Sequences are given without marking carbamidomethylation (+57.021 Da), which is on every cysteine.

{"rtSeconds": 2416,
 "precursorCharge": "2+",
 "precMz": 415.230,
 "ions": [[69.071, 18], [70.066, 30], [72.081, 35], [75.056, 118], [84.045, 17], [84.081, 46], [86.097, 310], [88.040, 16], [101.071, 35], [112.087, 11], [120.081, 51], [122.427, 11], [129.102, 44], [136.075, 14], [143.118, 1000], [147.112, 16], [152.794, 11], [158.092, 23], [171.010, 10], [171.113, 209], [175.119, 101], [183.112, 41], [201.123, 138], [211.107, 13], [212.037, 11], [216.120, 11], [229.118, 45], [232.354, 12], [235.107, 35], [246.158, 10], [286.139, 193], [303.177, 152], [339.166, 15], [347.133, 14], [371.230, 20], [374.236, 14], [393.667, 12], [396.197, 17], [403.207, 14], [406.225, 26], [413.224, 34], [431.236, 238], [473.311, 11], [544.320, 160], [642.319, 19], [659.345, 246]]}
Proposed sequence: GIDIQGAR [very high]
Modified residues: none
Theoretical neutral mass: 828.4454 Da
Explained intensity: 83%
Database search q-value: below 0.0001
Organism: Bacillus atrophaeus
Observed mass: 828.445 Da
Order taken from the database: G1-I2
Annotated peaks: 175.119 y(1) +R, 246.158 y(2) +A, 303.177 y(3) +G, 431.236 y(4) +Q, 216.120 y(4)++, 544.320 y(5) +I, 659.345 y(6) +D, 171.113 b(2) +GI, 286.139 b(3) +D, 158.092 y(1)-NH3, 413.224 y(4)-H2O, 642.319 y(6)-NH3, 143.118 a(2), 406.225 parent-H2O++, 201.123 ID-CO internal, 229.118 ID internal, 84.045 imm Q-NH3, 86.097 imm L/I, 88.040 imm D, 101.071 imm Q, 112.087 imm R-NH3

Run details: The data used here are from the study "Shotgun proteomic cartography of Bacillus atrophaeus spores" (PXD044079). Sample origin: Bacillus atrophaeus ATCC 9372. The sample: strain: ATCC 9372; material: spores; extract: SDS-PAGE single band, trypsin digest. Digestion was done with trypsin. The data come from Q Exactive HF.